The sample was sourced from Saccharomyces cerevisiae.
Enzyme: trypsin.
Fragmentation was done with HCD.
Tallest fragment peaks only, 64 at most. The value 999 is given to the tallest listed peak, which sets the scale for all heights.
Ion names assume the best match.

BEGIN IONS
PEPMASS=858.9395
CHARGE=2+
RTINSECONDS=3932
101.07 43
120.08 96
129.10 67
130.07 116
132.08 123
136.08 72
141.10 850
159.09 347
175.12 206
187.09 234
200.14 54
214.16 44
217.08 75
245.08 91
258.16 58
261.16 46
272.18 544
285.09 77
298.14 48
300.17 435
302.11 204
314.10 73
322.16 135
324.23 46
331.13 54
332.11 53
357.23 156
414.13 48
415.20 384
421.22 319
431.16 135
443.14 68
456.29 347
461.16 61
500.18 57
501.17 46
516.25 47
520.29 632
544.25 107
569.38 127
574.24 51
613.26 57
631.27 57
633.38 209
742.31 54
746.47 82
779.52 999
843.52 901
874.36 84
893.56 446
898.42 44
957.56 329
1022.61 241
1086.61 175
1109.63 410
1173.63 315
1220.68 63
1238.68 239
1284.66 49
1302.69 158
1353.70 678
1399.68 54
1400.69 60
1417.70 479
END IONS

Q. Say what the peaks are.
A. 159.09 = imm W; 175.12 = y1; 217.08 = int(ES); 245.08 = int(DE); 258.16 = y2-64; 272.18 = a2; 300.17 = b2; 302.11 = int(WD); 314.10 = int(DES-18); 322.16 = y2; 324.23 = int(PLI); 331.13 = int(SEN); 332.11 = int(DES); 357.23 = y3-64; 415.20 = b3; 421.22 = y3; 431.16 = int(WDE); 456.29 = y4-64; 461.16 = int(DESE); 516.25 = a4; 520.29 = y4; 544.25 = b4; 569.38 = y5-64; 631.27 = b5; 633.38 = y5; 742.31 = b6-18; 746.47 = y6; 779.52 = y7-64; 843.52 = y7; 874.36 = b7; 893.56 = y8-64; 957.56 = y8; 1086.61 = y9; 1109.63 = y10-64; 1173.63 = y10; 1238.68 = y11-64; 1284.66 = y11-18; 1353.70 = y12-64; 1400.69 = y12-17; 1417.70 = y12

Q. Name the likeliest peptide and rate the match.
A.
1) LWDESENPLIVVM[Oxidation]R 0.99

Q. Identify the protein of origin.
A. Mitochondrial import inner membrane translocase subunit TIM44 (TIM44, Q01852), residues 242 to 255.

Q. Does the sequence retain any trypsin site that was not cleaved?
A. It has none.